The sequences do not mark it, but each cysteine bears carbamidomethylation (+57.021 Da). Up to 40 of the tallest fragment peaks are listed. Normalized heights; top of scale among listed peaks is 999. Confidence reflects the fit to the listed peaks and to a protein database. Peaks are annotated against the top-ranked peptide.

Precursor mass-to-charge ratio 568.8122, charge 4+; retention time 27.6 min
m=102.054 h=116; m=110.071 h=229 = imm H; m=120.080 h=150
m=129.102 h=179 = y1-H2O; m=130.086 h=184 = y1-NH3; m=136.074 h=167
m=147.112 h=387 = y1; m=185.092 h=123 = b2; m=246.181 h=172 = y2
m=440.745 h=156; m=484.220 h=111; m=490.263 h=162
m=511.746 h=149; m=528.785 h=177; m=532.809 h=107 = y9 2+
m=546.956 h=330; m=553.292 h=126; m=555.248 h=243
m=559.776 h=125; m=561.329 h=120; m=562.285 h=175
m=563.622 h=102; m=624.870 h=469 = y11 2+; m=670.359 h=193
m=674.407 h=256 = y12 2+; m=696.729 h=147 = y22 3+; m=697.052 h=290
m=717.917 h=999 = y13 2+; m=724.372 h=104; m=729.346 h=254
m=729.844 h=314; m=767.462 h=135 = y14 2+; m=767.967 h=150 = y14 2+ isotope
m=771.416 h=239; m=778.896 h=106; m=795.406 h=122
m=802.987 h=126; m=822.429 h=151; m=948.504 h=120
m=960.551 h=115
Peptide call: (+42.01)-AAPAGGGGSAVSVLAPNGRRHTVK
Probability: 90%
Other candidates: none close
Modifications: acetylation on the N-terminus; Elemental formula: C96H162N34O30; Calculated monoisotopic mass: 2271.2196 Da; Mass error: +0.0 ppm; Cleavages seen: 8 of 23; Neutral mass: 2271.220 Da; Residues whose order the peaks leave open: A1-A2, P3-A10, L14-A15, P16-T22

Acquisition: Sample organism: Homo sapiens. Enzyme used for proteolysis: trypsin. Fragmentation | HCD.